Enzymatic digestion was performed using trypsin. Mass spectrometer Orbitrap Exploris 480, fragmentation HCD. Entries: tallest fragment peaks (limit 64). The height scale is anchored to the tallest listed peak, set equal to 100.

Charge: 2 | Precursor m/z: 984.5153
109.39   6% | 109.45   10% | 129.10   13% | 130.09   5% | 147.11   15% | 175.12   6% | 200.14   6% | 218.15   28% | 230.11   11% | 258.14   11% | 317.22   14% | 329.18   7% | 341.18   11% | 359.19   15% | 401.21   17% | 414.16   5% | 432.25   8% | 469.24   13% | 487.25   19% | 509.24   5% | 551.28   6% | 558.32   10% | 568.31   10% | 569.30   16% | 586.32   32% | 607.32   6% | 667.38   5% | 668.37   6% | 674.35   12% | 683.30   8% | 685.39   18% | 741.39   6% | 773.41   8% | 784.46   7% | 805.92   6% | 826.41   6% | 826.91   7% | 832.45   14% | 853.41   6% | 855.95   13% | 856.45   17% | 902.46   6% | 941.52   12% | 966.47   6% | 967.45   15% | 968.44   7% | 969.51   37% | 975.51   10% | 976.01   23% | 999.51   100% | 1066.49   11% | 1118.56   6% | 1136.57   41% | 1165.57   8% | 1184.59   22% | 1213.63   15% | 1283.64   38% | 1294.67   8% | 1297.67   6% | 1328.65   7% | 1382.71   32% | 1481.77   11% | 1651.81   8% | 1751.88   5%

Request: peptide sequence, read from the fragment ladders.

With m/z 984.5153 and charge 2+, the precursor has a neutral mass of 1967.016 Da.

With water plus a proton (19.018) as the starting point, the y ladder from the C-terminus reads:
y1 147.11: +128.09 = K
y2 218.15: +71.04 = A
y3 317.22: +99.07 = V
y4 432.25: +115.03 = D
y6 674.35: +242.10 = a gap consistent with N + Q
y7 773.41: +99.06 = V
y8 902.46: +129.05 = E
y9 999.51: +97.05 = P
y10 1136.57: +137.06 = H
y11 1283.64: +147.07 = F
y12 1382.71: +99.07 = V
y13 1481.77: +99.06 = V
From the final y ion to the whole peptide (MH+): 486.25 = a gap that this step does not resolve

b ions in order from the N-terminus, measured from a proton (1.007):
b? 258.14: +257.13 = a gap consistent with A + W, or E + K, or R + T
b? 359.19: +101.05 = T
b? 487.25: +128.06 = Q
b? 586.32: +99.07 = V
b? 685.39: +99.07 = V
b? 832.45: +147.06 = F
b? 969.51: +137.06 = H
b? 1294.67: +325.16 = a gap that this step does not resolve
b? 1651.81: +357.14 = a gap that this step does not resolve
From the last b ion to the whole peptide (MH+ - H2O): 298.20 = a gap that this step does not resolve

So far the sequence reads (257.13 Da)TQVVFHPEV(242.10 Da)DVAK, with masses in place of the unread parts.

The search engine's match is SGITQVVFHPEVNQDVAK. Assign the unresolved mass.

- SGI: calculated 257.138, observed 257.13
- NQ: calculated 242.102, observed 242.10
Total: 1967.011 Da calculated, 1967.016 Da from the precursor.

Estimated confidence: 0.99
Ion assignments: 999.51 y9+ | 1136.57 y10+ | 1283.64 y11+ | 969.51 b9+ | 1382.71 y12+ | 586.32 b6+ | 218.15 y2+ | 976.01 precursor-NH3++ | 487.25 b5+ | 685.39 b7+ | 856.45 y15++ 13C | 569.30 b6-NH3+ | 359.19 b4+ | 147.11 y1+ | 317.22 y3+ | 832.45 b8+ | 469.24 b5-H2O+ | 129.10 y1-H2O+ | 855.95 y15++ | 941.52 a9+ | 674.35 y6+ | 230.11 int TQ | 258.14 b3+ | 341.18 b4-H2O+ | 1481.77 y13+ | 568.31 b6-H2O+ | 975.51 precursor-H2O++ | 558.32 a6+ | 683.30 int PEVNQD | 432.25 y4+ | 1294.67 b12+ | 773.41 y7+ | 1651.81 b15+ | 329.18 int TQV | 826.91 b15++ 13C | 826.41 b15++ | 1118.56 y10-H2O+ | 741.39 y13++ | 902.46 y8+ | 200.14 y2-H2O+ | 667.38 b7-H2O+ | 130.09 y1-NH3+